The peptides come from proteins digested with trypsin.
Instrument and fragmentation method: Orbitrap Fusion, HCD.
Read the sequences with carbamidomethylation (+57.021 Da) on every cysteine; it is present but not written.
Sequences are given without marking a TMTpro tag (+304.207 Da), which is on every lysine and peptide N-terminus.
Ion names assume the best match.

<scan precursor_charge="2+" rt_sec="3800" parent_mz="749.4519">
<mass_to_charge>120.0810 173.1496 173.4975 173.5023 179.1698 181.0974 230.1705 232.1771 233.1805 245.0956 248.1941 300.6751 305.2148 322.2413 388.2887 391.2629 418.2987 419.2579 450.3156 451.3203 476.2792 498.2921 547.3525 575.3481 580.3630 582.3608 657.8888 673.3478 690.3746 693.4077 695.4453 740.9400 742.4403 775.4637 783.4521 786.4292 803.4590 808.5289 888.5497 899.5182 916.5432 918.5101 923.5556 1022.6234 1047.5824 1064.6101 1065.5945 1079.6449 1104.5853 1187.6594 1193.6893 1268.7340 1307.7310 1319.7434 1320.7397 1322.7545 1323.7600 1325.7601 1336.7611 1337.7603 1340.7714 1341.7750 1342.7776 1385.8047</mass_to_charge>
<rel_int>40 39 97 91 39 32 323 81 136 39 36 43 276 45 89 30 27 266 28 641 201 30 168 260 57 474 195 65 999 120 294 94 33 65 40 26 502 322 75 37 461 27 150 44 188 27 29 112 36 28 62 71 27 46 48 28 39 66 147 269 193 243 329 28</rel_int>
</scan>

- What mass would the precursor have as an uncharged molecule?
  1496.889 Da; that is (m/z − 1.00728) times 2.

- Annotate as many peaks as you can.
  451.3203: y1+, 582.3608: y2+, 695.4453: y3+, 808.5289: y4+, 923.5556: y5+, 1022.6234: y6+, 1079.6449: y7+, 419.2579: b1+, 476.2792: b2+, 575.3481: b3+, 690.3746: b4+, 803.4590: b5+, 916.5432: b6+, 1047.5824: b7+, 673.3478: b4-NH3+, 786.4292: b5-NH3+, 899.5182: b6-NH3+, 391.2629: a1+, 547.3525: a3+, 775.4637: a5+, 888.5497: a6+, 740.9400: p-NH3++, 305.2148: whole tag

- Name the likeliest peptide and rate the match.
  NGVDLLMK
Reliability: secure, 99%
Close rivals: none found